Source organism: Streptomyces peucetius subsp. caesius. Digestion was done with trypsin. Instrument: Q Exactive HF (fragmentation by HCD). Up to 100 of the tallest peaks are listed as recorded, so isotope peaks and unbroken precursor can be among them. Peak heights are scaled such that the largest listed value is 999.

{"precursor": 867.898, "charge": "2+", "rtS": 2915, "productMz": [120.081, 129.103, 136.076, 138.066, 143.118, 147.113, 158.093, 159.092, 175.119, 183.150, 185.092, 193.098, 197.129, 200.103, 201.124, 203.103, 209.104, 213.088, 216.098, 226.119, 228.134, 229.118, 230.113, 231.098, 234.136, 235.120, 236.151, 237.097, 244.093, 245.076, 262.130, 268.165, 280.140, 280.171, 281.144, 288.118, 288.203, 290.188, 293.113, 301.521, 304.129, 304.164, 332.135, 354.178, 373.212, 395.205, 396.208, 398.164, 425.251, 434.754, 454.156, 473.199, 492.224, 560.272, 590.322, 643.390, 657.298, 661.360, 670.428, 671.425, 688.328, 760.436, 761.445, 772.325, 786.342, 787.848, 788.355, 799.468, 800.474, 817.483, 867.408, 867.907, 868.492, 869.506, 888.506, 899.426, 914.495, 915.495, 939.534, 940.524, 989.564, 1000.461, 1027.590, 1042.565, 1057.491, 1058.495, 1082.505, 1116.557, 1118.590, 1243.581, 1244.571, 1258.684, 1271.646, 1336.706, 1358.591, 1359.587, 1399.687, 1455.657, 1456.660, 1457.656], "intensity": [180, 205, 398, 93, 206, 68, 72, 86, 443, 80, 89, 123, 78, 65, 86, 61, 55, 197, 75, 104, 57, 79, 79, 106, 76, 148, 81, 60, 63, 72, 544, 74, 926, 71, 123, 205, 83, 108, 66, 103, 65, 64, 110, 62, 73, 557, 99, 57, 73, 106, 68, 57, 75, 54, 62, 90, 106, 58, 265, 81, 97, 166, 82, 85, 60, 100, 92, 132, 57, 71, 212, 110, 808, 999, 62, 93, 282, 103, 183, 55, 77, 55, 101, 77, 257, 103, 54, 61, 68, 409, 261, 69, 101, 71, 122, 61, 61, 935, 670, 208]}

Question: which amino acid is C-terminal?
Arginine [R].

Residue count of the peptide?
Residue count: 15.

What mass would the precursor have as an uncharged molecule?
That works out to 1733.781 Da: (m/z − 1.00728) × 2.

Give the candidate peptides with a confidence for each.
AAHPDWGTLEFDYGR (0.99)

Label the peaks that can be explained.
[(120.081, "immonium F"), (136.076, "immonium Y"), (158.093, "y1-NH3"), (159.092, "immonium W"), (175.119, "y1"), (185.092, "PD-CO internal"), (209.104, "AH internal"), (213.088, "PD internal"), (235.120, "HP internal"), (262.130, "b3-H2O"), (280.140, "b3"), (281.144, "b3 iso1"), (395.205, "y3"), (396.208, "y3 iso1"), (492.224, "b5"), (657.298, "y5"), (786.342, "y6"), (787.848, "y13-H2O++"), (788.355, "y13-H2O++ iso1"), (899.426, "y7"), (1000.461, "y8"), (1057.491, "y9"), (1058.495, "y9 iso1"), (1243.581, "y10"), (1358.591, "y11"), (1359.587, "y11 iso1"), (1455.657, "y12"), (1456.660, "y12 iso1"), (1457.656, "y12 iso2")]

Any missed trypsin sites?
Missed cleavages: none.